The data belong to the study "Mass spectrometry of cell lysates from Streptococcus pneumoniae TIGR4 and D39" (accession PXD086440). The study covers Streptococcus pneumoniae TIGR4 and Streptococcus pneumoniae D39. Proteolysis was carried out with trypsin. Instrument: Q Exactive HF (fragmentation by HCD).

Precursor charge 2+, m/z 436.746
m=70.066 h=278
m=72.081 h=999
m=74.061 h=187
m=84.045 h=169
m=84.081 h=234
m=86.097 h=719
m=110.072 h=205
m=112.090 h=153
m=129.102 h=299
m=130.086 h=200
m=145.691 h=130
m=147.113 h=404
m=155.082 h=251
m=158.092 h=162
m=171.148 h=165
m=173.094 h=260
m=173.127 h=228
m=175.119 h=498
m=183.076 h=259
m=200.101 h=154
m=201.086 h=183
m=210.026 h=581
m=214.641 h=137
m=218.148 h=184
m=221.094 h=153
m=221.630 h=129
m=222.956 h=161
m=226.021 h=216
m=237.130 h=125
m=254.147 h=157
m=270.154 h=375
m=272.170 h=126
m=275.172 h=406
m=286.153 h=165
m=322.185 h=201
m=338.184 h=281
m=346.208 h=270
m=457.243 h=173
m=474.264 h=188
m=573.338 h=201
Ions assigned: 147.113 [y1], 275.172 [y2], 346.208 [y3], 474.264 [y4], 573.338 [y5], 201.086 [b2], 129.102 [y1-H2O], 130.086 [y1-NH3], 457.243 [y4-NH3], 183.076 [b2-H2O], 173.094 [a2], 72.081 [imm(V)], 84.045 [imm(E-H2O)], 84.081 [imm(K-NH3)]
Ranking:
1) EAVVQAQK 0.99
Mods: none
Calculated mass: 871.4763 Da
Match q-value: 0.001
Organism: Streptococcus pneumoniae
Stretches of unproven order: E1-A2